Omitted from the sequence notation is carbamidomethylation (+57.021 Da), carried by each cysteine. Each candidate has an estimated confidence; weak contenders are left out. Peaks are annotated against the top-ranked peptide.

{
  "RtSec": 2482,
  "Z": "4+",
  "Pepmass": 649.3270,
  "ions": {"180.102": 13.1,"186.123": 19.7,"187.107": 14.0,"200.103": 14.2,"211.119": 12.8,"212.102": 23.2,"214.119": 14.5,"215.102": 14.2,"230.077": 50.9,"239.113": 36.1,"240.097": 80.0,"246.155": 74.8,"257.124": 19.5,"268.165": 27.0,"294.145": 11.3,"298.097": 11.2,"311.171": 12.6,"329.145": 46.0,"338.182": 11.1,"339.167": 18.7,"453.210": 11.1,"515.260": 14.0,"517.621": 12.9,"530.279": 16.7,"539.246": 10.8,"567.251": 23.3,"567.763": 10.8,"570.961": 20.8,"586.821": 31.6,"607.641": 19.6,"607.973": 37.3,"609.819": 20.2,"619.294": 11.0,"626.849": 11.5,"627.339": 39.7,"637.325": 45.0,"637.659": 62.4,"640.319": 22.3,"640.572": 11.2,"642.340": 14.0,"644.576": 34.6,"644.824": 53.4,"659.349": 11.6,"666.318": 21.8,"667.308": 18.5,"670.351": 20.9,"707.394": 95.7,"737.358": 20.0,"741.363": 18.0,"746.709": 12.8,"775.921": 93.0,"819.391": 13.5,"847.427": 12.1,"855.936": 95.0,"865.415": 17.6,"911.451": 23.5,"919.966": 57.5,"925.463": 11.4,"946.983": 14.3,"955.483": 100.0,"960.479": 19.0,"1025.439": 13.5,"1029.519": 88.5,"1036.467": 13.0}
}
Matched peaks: 246.155 y2, 530.279 y9²⁺, 586.821 y10²⁺, 707.394 y12²⁺, 775.921 y13²⁺, 517.621 y13³⁺, 855.936 y14²⁺, 570.961 y14³⁺, 919.966 y15²⁺, 955.483 y16²⁺, 637.325 y16³⁺, 670.351 y17³⁺, 746.709 y19³⁺, 257.124 b2, 847.427 y14-NH3²⁺, 911.451 y15-NH3²⁺, 239.113 b2-H2O, 240.097 b2-NH3, 338.182 b3-H2O, 339.167 b3-NH3, 453.210 b4-H2O, 567.251 b5-H2O, 666.318 b6-H2O, 667.308 b6-NH3, 737.358 b7-H2O, 865.415 b8-H2O, 1025.439 b9-H2O, 644.576 parent-H2O⁴⁺, 644.824 parent-NH3⁴⁺, 186.123 NV-CO internal, 187.107 VD-CO internal, 200.103 AQ internal, 214.119 NV internal, 215.102 VD internal, 230.077 DN internal, 298.097 CH internal, 329.145 VDN internal, 637.659 y16³⁺ isotope
Matches:
#1 QQVDNVAQCHIQLAQSLREEAR selected as M+1 (confidence 90%)
Formula: C106H177N37O37S
Monoisotopic mass: 2592.2827 Da
From protein: Proline-serine-threonine phosphatase-interacting protein 2 (PSTPIP2, Q9H939)
Protein positions: 82-103
Measured neutral mass: 2593.279 Da (M+1 peak)

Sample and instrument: The sample originates from Homo sapiens. The sample: clinical group: rheumatoid arthritis; material: CD19+ B cells; treatment: tocilizumab; time: 4 months; method: LC-MS/MS Q Exactive. The protease here was trypsin. Method used for fragmentation: HCD.